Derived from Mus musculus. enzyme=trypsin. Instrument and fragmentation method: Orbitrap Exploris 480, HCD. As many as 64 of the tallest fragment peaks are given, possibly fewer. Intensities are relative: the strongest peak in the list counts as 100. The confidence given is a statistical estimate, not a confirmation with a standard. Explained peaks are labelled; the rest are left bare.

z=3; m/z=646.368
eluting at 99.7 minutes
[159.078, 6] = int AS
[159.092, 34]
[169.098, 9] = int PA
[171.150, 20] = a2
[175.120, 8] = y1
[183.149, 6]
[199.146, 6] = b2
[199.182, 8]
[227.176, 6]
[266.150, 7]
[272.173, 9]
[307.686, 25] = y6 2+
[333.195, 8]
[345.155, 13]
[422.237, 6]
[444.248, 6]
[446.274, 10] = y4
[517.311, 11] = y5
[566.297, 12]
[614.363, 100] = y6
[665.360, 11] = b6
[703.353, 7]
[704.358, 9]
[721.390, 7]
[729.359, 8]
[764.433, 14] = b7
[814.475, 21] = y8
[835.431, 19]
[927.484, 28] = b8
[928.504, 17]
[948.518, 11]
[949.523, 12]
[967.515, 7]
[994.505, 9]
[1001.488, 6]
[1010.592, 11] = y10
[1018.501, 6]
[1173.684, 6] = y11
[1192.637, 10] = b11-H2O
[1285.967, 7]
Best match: VVLSEHVYPVSLPAASLR (high)
Modifications: none
Elemental formula: C89H145N23O25
Monoisotopic mass: 1936.0782 Da
Backbone bonds with an ion: 9 of 17
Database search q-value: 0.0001
Measured neutral mass: 1936.082 Da